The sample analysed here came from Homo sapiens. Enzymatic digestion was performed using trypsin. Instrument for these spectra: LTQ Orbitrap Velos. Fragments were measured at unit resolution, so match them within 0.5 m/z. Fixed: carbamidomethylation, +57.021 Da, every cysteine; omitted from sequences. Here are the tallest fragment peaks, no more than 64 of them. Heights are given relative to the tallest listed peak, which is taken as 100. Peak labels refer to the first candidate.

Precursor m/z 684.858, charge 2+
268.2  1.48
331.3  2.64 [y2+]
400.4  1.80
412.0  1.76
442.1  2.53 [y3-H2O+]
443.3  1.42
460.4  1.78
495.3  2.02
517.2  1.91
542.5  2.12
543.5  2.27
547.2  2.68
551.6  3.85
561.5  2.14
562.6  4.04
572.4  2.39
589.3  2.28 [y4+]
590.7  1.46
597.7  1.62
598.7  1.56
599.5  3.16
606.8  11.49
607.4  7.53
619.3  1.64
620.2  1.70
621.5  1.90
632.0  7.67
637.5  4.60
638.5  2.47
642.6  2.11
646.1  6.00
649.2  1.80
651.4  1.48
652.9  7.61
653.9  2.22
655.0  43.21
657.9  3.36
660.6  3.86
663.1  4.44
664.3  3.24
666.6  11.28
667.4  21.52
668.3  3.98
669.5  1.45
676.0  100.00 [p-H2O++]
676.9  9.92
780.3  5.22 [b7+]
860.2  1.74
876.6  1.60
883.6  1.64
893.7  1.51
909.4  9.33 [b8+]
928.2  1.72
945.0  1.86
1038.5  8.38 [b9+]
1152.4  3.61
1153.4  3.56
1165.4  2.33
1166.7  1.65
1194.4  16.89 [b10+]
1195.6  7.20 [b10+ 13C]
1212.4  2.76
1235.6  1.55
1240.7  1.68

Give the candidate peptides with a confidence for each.
[Gln->pyro-Glu]-QRQLAAEEERR, 98%

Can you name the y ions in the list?
y2 and y4.

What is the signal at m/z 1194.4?
That peak, m/z 1194.4, is b10+: the first 10 residues (QRQLAAEEER), charge 1+.

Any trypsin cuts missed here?
2: after R2 and R10.

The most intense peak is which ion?
m/z 676.0 is p-H2O++: the whole peptide after loss of water.